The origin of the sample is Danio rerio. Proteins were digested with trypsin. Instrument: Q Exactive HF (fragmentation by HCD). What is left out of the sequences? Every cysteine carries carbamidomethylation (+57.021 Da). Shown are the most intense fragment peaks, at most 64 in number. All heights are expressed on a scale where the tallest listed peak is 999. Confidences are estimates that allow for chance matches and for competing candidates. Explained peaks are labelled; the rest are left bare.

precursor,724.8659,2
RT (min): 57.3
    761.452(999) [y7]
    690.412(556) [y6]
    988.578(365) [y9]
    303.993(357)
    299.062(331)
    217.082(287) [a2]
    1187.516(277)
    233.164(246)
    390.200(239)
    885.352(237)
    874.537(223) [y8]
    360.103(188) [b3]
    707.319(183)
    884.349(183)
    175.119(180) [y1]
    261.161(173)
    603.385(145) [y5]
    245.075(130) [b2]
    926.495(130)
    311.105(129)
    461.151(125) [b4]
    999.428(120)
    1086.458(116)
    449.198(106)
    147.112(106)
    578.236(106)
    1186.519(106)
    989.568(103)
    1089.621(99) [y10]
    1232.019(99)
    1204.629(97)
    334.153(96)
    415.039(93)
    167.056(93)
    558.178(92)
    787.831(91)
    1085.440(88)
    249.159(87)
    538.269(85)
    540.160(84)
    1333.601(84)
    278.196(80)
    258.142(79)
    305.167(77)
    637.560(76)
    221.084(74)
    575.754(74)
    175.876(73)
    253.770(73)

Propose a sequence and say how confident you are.
DEDTNLASTTIIR
How sure: 0.99

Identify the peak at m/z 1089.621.
That's y10 at m/z 1089.621, in other words the last 10 residues (TNLASTTIIR), charge 1+.

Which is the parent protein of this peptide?
Arrestin 3a, retinal (X-arrestin) isoform X1 (arr3a, A0AC58GJK7), residues 363 to 375.